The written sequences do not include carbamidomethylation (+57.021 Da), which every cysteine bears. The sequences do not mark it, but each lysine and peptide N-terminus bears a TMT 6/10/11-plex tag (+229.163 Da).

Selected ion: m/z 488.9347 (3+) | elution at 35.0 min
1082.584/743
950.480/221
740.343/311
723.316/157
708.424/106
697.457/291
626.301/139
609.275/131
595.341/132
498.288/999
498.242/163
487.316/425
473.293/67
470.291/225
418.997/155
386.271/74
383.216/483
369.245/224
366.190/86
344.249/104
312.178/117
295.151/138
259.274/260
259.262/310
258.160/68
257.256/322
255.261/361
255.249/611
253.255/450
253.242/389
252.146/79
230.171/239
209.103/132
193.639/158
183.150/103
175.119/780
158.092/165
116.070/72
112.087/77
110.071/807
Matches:
  REPINQDAHR: 99%
PTMs: only the fixed ones
Theoretical neutral mass: 1463.7796 Da
Mass error: +1.8 ppm
Share of listed intensity explained: 63%
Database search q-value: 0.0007
Measured neutral mass: 1463.782 Da
Peak assignments: 110.071: imm(H), 112.087: imm(R-NH3), 158.092: y_1-NH3, 175.119: y_1, 193.639: b_1++, 209.103: internal-AH, 230.171: cleaved tag, 258.160: b_2++, 295.151: y_2-NH3, 312.178: y_2, 366.190: y_3-NH3, 383.216: y_3, 386.271: b_1, 487.316: a_2, 498.242: y_4, 498.288: b_2-NH3, 595.341: b_3-NH3, 609.275: y_5-NH3, 626.301: y_5, 708.424: b_4-NH3, 723.316: y_6-NH3, 740.343: y_6, 950.480: y_8, 1082.584: b_7

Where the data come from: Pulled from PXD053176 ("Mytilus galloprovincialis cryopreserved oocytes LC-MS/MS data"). The analysed material came from Mytilus galloprovincialis. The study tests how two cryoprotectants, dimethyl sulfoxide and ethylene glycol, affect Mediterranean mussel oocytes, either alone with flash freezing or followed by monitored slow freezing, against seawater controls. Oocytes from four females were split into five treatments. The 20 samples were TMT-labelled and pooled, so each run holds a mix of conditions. Experimental condition: material: oocytes; multiplexed conditions: seawater control, DMSO 1.5 M, ethylene glycol 1.5 M, each cryoprotectant with flash freezing or monitored slow freezing; fraction: 1. Cleaved with trypsin. Measurements were performed with LTQ Orbitrap Elite as the instrument.